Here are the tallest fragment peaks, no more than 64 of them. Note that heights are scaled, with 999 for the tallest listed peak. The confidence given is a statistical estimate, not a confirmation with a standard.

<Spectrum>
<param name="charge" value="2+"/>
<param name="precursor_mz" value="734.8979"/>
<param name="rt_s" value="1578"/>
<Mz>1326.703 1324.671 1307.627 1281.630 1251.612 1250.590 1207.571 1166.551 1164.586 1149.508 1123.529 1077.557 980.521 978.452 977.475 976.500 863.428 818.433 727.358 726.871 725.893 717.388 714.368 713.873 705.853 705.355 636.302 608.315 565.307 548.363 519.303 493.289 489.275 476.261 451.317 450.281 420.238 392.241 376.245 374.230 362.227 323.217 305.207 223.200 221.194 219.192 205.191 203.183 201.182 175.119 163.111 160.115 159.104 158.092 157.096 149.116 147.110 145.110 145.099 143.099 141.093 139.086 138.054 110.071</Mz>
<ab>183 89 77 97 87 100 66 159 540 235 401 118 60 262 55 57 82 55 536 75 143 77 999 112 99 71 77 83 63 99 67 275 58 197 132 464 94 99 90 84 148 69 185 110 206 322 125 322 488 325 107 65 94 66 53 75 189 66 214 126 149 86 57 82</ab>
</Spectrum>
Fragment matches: 175.119 (y1), 489.275 (y4), 717.388 (y6), 818.433 (y7), 976.500 (y9), 1077.557 (y10), 392.241 (b1), 493.289 (b2), 980.521 (b7), 158.092 (y1-NH3), 725.893 (precursor-H2O++)
Best match: [iTRAQ8plex]-STSATVENLSR
Reliability: moderate
Measured neutral mass: 1467.781 Da

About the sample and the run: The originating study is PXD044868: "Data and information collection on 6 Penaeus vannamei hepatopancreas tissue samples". The sample material stems from Penaeus vannamei. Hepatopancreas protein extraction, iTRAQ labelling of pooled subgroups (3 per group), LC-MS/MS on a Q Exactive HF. The sample: material: hepatopancreas; treatment: white spot syndrome virus infection; time: 12 h post infection. Protein digestion was performed with trypsin. Mass spectrometer: Q Exactive HF.